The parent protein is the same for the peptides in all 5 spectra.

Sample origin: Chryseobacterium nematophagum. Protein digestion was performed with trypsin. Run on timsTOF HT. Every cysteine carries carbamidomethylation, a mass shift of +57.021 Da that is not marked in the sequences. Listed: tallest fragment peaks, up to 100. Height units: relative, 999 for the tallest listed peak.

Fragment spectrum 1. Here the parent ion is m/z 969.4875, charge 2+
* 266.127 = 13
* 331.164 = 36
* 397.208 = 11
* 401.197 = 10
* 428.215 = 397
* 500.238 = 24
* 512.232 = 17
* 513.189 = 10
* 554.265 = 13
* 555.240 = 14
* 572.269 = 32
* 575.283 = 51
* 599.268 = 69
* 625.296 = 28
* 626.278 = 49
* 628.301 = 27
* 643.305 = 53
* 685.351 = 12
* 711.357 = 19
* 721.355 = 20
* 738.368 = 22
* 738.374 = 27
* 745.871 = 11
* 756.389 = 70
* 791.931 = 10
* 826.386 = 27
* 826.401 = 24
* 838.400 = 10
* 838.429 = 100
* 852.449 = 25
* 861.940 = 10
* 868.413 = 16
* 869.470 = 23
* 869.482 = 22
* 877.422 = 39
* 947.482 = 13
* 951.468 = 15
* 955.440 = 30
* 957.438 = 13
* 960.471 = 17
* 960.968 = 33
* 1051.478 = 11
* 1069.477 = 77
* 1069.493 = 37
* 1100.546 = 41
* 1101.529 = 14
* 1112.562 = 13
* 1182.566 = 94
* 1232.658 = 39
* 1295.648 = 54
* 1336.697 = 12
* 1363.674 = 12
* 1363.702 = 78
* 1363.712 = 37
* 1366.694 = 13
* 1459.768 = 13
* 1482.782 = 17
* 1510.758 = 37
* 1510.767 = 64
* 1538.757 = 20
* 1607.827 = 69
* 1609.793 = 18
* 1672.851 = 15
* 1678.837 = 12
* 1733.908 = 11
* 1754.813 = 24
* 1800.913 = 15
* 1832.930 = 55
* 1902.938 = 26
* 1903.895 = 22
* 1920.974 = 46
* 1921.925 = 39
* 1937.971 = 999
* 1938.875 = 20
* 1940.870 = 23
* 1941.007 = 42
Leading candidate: AISEGNALLNENISDSYK, probability 0.99
Peak assignments:
1182.57,y10
1069.48,y9
756.39,b8
599.27,y5
1295.65,y11
643.31,b7
626.28,b7-NH3
877.42,y16++
960.97,parent-NH3++
572.27,b6
955.44,y8
625.30,b7-H2O
738.37,b8-H2O
852.45,b9-NH3
826.40,y7
869.47,b9
512.23,y4
960.47,parent-H2O++
868.41,y16-H2O++
555.24,b6-NH3
1366.69,y12
1112.56,b11
554.27,b6-H2O
1051.48,y9-H2O
397.21,y3

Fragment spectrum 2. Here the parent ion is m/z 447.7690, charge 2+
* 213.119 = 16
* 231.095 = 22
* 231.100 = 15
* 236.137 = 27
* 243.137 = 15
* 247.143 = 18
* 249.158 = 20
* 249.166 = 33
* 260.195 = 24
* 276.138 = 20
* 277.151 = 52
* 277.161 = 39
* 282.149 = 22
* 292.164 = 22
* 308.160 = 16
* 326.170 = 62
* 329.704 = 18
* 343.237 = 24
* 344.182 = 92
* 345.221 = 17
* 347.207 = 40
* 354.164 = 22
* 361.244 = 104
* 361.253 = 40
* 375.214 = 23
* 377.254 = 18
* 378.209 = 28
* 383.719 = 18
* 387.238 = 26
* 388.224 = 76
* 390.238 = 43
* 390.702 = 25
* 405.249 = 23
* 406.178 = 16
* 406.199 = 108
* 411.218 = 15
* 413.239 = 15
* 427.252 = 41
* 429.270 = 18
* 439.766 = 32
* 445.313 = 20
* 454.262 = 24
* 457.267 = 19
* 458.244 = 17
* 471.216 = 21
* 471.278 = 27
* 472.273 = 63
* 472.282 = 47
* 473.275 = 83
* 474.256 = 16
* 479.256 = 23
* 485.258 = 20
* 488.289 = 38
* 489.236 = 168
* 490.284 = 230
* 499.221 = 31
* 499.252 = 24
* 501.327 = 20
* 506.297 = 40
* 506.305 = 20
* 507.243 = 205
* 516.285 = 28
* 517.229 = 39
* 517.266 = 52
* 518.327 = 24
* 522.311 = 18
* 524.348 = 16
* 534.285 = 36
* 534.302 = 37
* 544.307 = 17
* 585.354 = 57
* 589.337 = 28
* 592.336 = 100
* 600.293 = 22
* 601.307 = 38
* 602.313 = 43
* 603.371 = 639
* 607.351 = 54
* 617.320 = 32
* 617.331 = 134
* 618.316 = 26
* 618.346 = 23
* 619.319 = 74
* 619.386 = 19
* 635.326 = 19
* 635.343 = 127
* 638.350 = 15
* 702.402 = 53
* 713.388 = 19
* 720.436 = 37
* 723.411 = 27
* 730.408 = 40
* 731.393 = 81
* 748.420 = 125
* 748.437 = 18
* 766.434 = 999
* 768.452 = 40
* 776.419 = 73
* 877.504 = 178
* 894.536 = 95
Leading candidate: KYLETLK, probability 0.99
Peak assignments:
766.43,y6
603.37,y5
490.28,y4
507.24,int(YLET)
617.33,b5-H2O
635.34,b5
748.42,b6
361.24,y3
344.18,int(LET)
731.39,b6-NH3
388.22,b3-NH3
472.27,y4-H2O
326.17,int(LET-H2O)
585.35,y5-H2O
517.27,b4-NH3
277.15,int(YL)
730.41,b6-H2O
506.30,a4
534.29,b4
516.29,b4-H2O
618.32,b5-NH3
387.24,b3-H2O
260.20,y2
343.24,y3-H2O
405.25,b3
292.16,b2
231.10,int(ET)
249.16,int(YL-CO)
457.27,int(LETL)
377.25,a3
383.72,y6++

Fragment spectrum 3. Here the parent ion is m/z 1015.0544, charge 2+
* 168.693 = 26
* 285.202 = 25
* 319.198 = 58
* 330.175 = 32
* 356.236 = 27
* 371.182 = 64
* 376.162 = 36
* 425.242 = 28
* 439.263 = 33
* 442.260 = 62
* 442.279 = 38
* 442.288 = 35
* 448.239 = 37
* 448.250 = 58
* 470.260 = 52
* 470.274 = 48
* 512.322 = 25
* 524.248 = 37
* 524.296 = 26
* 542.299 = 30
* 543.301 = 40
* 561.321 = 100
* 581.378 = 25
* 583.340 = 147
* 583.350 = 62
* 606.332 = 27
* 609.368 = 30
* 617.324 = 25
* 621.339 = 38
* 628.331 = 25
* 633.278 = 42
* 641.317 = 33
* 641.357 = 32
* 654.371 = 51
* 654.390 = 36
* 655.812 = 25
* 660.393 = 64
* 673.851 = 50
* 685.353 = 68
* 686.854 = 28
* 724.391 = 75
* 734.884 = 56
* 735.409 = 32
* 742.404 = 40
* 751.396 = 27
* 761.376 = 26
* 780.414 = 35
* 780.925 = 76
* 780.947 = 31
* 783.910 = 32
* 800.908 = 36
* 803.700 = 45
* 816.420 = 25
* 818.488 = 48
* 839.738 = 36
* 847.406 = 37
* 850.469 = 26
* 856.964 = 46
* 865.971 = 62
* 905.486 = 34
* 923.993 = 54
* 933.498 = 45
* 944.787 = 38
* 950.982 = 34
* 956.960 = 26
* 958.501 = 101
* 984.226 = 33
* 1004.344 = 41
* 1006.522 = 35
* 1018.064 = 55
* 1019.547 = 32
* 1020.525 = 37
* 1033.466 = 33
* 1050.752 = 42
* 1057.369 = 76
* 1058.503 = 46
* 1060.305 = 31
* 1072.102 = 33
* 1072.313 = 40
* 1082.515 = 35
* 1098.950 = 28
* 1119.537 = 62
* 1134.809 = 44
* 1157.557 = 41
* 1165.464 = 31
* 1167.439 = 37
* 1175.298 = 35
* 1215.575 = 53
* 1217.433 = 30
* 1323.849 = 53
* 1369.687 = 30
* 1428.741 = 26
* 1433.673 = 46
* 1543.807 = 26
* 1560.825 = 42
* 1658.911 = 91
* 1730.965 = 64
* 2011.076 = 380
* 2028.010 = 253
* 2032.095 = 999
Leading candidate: LADAVIANNKNSSAVIETAK, probability 0.99
Peak assignments:
958.50,y19++
561.32,y5
1658.91,y16
685.35,b14++
660.39,y6
583.35,b6
319.20,y3
734.88,b15++
470.26,b5
856.96,y17-NH3++
933.50,b19-NH3++
448.24,y4
654.39,b7
780.41,y15++
1006.52,parent-NH3++
905.49,y9
641.32,b13-NH3++
1019.55,y10
1369.69,b14
606.33,b12++
751.40,b8-NH3
1428.74,y14-H2O

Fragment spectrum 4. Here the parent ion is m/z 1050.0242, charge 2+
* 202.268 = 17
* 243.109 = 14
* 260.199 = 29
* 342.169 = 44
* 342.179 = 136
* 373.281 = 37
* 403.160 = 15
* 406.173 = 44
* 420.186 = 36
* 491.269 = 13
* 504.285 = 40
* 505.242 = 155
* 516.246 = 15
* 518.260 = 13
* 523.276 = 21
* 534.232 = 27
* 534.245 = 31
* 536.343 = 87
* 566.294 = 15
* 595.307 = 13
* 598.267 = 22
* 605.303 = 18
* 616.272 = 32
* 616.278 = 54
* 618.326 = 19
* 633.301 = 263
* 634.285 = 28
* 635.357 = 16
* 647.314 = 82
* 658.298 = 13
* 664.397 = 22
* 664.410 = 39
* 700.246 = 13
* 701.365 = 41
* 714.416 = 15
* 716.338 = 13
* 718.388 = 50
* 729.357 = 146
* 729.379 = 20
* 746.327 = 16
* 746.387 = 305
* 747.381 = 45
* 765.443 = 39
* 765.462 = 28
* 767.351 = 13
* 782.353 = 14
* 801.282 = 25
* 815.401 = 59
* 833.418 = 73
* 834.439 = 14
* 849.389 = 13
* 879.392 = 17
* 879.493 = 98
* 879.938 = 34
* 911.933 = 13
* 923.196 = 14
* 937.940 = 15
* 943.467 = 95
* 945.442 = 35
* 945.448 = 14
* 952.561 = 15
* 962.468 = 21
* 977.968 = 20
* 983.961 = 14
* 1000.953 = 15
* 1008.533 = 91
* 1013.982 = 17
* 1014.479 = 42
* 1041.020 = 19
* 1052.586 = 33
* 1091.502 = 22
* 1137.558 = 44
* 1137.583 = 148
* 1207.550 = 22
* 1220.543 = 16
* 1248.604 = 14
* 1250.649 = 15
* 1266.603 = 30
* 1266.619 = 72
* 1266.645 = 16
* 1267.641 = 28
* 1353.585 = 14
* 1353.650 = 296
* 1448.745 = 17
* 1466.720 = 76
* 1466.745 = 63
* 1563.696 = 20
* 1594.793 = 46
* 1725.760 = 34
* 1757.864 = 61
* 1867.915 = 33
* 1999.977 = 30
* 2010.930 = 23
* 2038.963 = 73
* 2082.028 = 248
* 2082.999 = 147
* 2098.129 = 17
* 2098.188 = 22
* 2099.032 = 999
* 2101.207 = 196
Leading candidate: VNQYQLSEEENTQYILK, probability 0.99
Peak assignments:
2099.03,parent
746.39,b6
1353.65,y11
633.30,b5
505.24,b4
1137.58,y9
729.36,b6-NH3
342.18,b3
879.49,y7
943.47,y15++
1008.53,y8
536.34,y4
833.42,b7
1266.62,y10
1466.75,y12
1757.86,y14
815.40,b7-H2O
718.39,a6
1594.79,y13
406.17,int(NQY)
765.44,y6
373.28,y3
420.19,int(QYQ)
945.44,b8-NH3
1867.92,y15-H2O
616.27,b5-NH3
1999.98,y16
260.20,y2
534.23,int(NQYQ)
1091.50,b9
664.40,y5
962.47,b8
1563.70,b13
1041.02,parent-H2O++
605.30,a5
1448.75,y12-H2O
1220.54,b10
1248.60,y10-H2O
243.11,int(NQ)

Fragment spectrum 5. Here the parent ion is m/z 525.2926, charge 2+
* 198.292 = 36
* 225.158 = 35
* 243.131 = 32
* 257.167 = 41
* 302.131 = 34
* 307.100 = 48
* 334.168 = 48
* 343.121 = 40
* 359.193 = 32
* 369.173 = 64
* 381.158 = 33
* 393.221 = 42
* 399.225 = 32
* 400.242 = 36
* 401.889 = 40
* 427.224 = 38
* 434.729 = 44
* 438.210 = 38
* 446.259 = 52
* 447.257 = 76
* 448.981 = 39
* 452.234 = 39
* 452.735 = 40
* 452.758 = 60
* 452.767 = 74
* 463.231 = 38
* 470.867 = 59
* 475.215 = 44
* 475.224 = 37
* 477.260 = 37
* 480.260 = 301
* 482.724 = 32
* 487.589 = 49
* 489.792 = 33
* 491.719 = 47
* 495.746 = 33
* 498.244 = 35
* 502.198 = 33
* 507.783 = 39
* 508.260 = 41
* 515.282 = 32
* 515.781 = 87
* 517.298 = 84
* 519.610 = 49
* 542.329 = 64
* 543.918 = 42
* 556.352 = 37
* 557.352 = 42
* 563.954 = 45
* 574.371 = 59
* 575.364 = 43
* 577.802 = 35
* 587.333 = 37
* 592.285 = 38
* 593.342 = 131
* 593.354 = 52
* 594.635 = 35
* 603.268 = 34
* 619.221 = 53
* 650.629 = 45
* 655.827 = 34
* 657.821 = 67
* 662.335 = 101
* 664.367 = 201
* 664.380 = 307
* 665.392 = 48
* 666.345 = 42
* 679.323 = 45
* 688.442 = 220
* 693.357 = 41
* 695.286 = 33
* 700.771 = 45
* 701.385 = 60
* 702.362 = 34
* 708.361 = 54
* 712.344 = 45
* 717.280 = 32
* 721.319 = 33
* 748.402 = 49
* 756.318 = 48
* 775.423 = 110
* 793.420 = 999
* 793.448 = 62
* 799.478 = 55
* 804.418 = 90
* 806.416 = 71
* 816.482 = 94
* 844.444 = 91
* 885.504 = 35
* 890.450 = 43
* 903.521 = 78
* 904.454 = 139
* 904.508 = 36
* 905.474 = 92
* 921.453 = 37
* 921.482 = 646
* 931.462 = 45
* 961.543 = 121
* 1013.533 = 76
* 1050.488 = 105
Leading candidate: KQEALSAFR, probability 0.99
Peak assignments:
793.42,y7
921.48,y8
664.38,y6
480.26,y4
904.45,y8-NH3
593.34,y5
775.42,y7-H2O
369.17,b3-NH3
393.22,y3
452.74,y8-NH3++
452.23,y8-H2O++
463.23,y4-NH3

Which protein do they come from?
Outer membrane protein assembly factor BamD (bamD, A0A3M7TGE9).

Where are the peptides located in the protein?
VNQYQLSEEENTQYILK (131-147), AISEGNALLNENISDSYK (231-248), KQEALSAFR (335-343), KYLETLK (811-817), LADAVIANNKNSSAVIETAK (848-867).

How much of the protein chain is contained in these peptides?
covered=71; length=987 residues; coverage=7%